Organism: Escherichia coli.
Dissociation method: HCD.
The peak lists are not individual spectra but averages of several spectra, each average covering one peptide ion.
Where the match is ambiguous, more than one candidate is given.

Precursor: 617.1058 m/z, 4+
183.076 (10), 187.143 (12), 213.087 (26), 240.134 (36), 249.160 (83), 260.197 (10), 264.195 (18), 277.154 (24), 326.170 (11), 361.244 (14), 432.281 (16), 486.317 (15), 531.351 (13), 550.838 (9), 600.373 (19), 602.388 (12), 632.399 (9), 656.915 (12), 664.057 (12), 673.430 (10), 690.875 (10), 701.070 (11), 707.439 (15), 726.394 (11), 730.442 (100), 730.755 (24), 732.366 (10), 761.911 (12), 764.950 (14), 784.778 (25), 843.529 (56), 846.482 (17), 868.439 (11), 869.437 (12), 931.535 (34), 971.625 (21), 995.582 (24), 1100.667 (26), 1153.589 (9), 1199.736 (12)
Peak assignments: y2 +LK = 260.197, y3 +T = 361.244, y4 +A = 432.281, y5 +V = 531.351, y6 +A = 602.388, y7 +A = 673.430, y8 +G = 730.442, y9 +L = 843.529, y10 +K = 971.625, y10²⁺ = 486.317, y11 +E = 1100.667, y11²⁺ = 550.838, y12 +V = 1199.736, y12²⁺ = 600.373, y13²⁺ +L = 656.915, y14²⁺ +T = 707.439, y15²⁺ +D = 764.950, y16²⁺ +Y = 846.482, y18²⁺ +GI = 931.535, y19²⁺ +K = 995.582, y19³⁺ = 664.057, y22³⁺ +YAQ = 784.778, b2 +IY = 277.154, b10 = 1153.589, a2 = 249.160
Shortlist:
1) IYAQKGIYDTLVEKLGAAVATLK, probability 99%
Molecular formula: C114H189N27O33